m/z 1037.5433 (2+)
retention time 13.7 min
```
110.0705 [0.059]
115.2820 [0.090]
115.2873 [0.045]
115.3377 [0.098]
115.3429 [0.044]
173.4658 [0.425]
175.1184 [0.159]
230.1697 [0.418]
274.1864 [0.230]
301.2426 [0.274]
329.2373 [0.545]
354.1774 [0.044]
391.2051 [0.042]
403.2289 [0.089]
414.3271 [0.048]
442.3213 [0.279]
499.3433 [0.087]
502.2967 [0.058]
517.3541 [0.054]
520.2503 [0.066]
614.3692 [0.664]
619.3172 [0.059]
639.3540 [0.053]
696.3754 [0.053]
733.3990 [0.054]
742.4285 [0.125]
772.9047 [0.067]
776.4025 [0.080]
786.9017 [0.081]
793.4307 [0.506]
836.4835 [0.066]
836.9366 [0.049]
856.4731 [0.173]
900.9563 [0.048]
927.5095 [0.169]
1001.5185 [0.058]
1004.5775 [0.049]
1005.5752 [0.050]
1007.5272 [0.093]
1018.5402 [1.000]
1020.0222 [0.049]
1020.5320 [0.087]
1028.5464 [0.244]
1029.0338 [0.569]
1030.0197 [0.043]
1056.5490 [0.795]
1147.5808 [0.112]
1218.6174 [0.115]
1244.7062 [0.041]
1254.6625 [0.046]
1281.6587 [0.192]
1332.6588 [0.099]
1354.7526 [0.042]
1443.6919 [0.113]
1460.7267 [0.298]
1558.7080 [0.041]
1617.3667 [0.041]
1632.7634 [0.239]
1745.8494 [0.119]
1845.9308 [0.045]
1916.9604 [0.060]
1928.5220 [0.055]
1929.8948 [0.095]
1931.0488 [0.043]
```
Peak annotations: {"y(1)": 175.1184, "y(2)": 274.1864, "y(3)": 403.2289, "y(4)": 502.2967, "y(5)": 639.3540, "y(6)": 696.3754, "y(7)": 793.4307, "y(9)": 1018.5402, "y(10)": 1147.5808, "y(11)": 1218.6174, "y(12)": 1332.6588, "y(13)": 1460.7267, "y(15)": 1632.7634, "y(16)": 1745.8494, "b(1)": 329.2373, "b(2)": 442.3213, "b(3)": 499.3433, "b(4)": 614.3692, "b(5)": 742.4285, "b(6)": 856.4731, "b(7)": 927.5095, "b(8)": 1056.5490, "b(10)": 1281.6587, "b(13)++": 786.9017, "b(15)++": 900.9563, "y(7)-NH3": 776.4025, "y(9)-NH3": 1001.5185, "y(13)-NH3": 1443.6919, "y(14)-NH3": 1558.7080, "a(1)": 301.2426, "a(2)": 414.3271, "prec-H2O++": 1028.5464, "prec-NH3++": 1029.0338, "int(PGHV)": 391.2051, "int(PGHVE)": 520.2503, "int(PGHVEV)": 619.3172, "imm(H)": 110.0705, "whole tag": 230.1697}
Rank 1: [+229.1629]-VIGDQNAEPQPGHVEVR
Probability: 0.99
Mods: a TMT 6/10/11-plex tag on the N-terminus | Formula: C86[13C]4H145N26[15N]O29 | Calculated monoisotopic mass: 2073.0806 Da | Share of listed intensity explained: 82% | Source protein: Putative suppressor of profilin protein (CTHT_0036620, G0S7K3) | Protein positions: 777-793 | Taxon: Chaetomium thermophilum | Measured neutral mass: 2073.072 Da | Order taken from the database: P9-Q10

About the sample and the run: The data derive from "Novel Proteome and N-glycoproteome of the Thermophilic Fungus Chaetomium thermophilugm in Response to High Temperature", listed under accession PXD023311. The sample derives from Thermochaetoides thermophila. The proteins were cleaved with trypsin. Acquired on Q Exactive Plus with HCD.